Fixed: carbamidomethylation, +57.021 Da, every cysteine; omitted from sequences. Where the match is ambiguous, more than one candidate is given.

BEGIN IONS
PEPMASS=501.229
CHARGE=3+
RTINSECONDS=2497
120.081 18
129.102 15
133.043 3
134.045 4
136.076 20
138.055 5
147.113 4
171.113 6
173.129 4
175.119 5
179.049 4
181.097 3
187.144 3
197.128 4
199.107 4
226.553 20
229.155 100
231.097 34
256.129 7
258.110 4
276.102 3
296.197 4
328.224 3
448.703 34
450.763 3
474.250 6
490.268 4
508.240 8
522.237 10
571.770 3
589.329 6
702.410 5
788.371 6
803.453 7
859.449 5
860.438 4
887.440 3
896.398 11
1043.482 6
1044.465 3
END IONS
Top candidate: HFRENPDFVEPD (prob. 85%) / something else (prob. 15%)
Chemical formula: C67H92N18O22
Theoretical neutral mass: 1500.6634 Da
Explained intensity: 29%
Bonds covered: 5 of 11
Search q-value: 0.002
Source protein: Methionine--tRNA ligase (metG, A0ABX5QQR1)
Protein's organism: Fervidobacterium changbaicum
Observed mass: 1500.665 Da
Order taken from the database: H1-D7
Peaks accounted for:
F immonium: 120.08
y(1): 134.05
y(2): 231.10
b(7)++: 448.70
b(8)++: 522.24
b(9)++: 571.77
b(7): 896.40

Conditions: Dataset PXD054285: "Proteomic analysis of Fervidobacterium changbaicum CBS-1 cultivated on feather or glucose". Source species: Fervidobacterium changbaicum. Sample details: strain: CBS-1; genome: CP026721. Digestion of the proteins employed trypsin. The data come from Orbitrap Exploris 480.